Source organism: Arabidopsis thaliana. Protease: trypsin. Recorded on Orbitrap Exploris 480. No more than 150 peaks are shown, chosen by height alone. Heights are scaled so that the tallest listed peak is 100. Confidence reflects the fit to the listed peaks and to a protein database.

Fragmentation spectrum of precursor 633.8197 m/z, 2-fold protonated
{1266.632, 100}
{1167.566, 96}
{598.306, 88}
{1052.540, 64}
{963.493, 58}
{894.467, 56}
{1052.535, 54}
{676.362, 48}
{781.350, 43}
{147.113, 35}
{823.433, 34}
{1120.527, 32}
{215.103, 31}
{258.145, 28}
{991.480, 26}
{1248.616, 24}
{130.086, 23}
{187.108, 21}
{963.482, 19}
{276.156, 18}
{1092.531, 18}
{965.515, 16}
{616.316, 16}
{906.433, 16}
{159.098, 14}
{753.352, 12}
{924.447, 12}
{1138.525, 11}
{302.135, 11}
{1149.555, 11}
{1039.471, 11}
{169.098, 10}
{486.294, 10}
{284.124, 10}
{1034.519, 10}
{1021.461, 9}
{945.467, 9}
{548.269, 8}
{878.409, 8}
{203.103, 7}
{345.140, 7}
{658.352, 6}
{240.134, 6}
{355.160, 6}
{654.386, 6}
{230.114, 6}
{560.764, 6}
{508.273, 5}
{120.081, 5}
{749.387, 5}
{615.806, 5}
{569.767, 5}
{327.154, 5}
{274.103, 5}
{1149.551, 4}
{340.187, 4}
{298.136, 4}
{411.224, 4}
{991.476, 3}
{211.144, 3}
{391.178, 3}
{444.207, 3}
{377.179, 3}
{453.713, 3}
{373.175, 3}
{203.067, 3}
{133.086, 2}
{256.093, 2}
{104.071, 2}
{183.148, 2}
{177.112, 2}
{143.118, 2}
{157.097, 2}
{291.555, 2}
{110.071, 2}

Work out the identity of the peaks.
y1 +K 147.11
y2 +E 276.16
y7 894.47
y8 +A 965.52
y9 +S 1052.54
b2 +DV 215.10
b3 +S 302.14
b4 +A 373.18
b8 878.41
b10 +LE 1120.53
y1-NH3 130.09
y2-H2O 258.15
y5-H2O 616.32
b3-H2O 284.12
b4-H2O 355.16
a2 187.11
imm F 120.08

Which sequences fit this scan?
{"DVSAFIMNLEK": "high"}